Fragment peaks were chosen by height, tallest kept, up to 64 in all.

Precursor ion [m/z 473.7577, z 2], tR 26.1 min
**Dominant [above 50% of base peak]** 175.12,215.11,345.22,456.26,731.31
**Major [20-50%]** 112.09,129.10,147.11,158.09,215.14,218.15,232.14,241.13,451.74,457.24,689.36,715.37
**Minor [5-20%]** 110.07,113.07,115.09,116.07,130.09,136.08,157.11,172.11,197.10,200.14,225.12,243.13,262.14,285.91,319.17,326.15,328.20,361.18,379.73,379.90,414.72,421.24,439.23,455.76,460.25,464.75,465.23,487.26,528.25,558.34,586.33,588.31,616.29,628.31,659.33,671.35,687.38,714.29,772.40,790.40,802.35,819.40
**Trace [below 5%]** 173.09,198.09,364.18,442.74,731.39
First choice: TRTQVEGR (almost certain)
PTMs: none | Formula: C37H67N15O14 | Precursor mass error: +1.7 ppm | Backbone bonds with an ion: 6 of 7 | From protein: Cobyric acid synthase (cobQ, A0A857DH41) | Location: 370-377 | Protein's organism: Dehalobacter restrictus | Neutral mass: 945.501 Da
Ions assigned: 112.09 [imm R-NH3] | 157.11 [y1-H2O] | 158.09 [y1-NH3] | 175.12 [y1] | 215.11 [y2-NH3] | 232.14 [y2] | 241.13 [b2-NH3] | 361.18 [y3] | 414.72 [y7-NH3 2+] | 460.25 [y4] | 464.75 [precursor-H2O 2+] | 487.26 [b4] | 558.34 [a5] | 586.33 [b5] | 588.31 [y5] | 671.35 [y6-H2O] | 687.38 [a6] | 689.36 [y6] | 715.37 [b6] | 772.40 [b7]

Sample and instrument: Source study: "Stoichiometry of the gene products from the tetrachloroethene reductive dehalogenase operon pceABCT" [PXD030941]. Sample origin: Dehalobacter restrictus. Protein cleavage by trypsin. Instrument = Orbitrap Exploris 480; fragmentation = HCD.